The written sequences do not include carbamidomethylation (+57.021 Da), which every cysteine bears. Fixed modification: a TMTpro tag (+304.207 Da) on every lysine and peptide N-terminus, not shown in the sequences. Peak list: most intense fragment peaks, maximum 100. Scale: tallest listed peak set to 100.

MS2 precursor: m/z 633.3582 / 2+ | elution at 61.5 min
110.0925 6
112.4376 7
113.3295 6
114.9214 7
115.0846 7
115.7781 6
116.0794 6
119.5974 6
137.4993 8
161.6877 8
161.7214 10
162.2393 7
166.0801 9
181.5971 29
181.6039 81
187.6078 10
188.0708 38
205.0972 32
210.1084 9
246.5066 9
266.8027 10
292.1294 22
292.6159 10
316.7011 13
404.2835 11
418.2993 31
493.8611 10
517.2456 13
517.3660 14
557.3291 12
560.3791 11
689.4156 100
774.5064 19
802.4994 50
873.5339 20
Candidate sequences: {"LVDGLATSW": "secure, 99%"}
Mods: only the fixed ones; Error: +2.4 ppm; Intensity explained: 45%; Protein: CLIP-associating protein 1 (Clasp1, Q80TV8); Residues: 50-58; Observed mass: 1264.702 Da
Interpreted peaks:
- y1, 205.10
- y2, 292.13
- b1, 418.30
- b2, 517.37
- b4, 689.42
- a5, 774.51
- b5, 802.50
- b6, 873.53

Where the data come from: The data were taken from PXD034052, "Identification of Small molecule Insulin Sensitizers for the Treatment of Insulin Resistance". The sample was taken from Mus musculus. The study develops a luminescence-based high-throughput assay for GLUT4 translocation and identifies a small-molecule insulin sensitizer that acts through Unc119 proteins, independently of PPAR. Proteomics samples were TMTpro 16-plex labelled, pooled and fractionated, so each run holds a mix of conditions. Sample details: multiplex: pooled TMTpro-16plex channels of mixed experimental conditions. The proteins underwent trypsin digestion. The instrument in this experiment was Orbitrap Eclipse; ions were fragmented by HCD.